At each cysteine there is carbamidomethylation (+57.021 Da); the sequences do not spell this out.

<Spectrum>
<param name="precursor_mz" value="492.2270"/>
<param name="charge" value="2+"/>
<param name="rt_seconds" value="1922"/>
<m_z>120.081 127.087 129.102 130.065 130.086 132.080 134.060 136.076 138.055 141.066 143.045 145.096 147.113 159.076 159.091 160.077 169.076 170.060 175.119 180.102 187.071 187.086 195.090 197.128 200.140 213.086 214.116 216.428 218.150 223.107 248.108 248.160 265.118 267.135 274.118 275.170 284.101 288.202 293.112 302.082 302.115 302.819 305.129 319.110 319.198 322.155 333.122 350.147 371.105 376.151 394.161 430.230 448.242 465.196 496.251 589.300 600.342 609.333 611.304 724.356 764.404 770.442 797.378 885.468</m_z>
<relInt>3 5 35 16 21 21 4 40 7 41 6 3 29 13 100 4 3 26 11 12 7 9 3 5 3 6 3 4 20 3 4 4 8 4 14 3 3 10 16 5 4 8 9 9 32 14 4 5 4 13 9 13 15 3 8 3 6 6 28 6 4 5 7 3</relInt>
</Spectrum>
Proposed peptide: ADWYETAK
Match confidence: 99%
Monoisotopic mass: 982.4396 Da; Intensity explained: 60%; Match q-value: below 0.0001; Organism: Proteus mirabilis; Observed mass: 982.439 Da; Order taken from the database: A1-D2
Fragment ions: 129.102 = y1-H2O, 130.086 = y1-NH3, 136.076 = immonium Y, 147.113 = y1, 159.076 = a2, 159.091 = immonium W, 187.071 = b2, 200.140 = y2-H2O, 218.150 = y2, 265.118 = internal-YE-CO, 274.118 = internal-DW-CO, 293.112 = internal-YE, 302.115 = internal-DW, 319.198 = y3, 322.155 = internal-WY-CO, 350.147 = internal-WY, 376.151 = internal-YET-H2O, 394.161 = internal-YET, 430.230 = y4-H2O, 448.242 = y4, 465.196 = internal-YETA, 611.304 = y5, 797.378 = y6

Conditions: Species in the dataset: Candida albicans and Proteus mirabilis HI4320. Recorded for this sample: strain: HI4320; medium: KBM cell culture medium; treatment: none (unconditioned medium); time: 5 h. The protein sample was treated with trypsin for digestion. Measured on Q Exactive HF.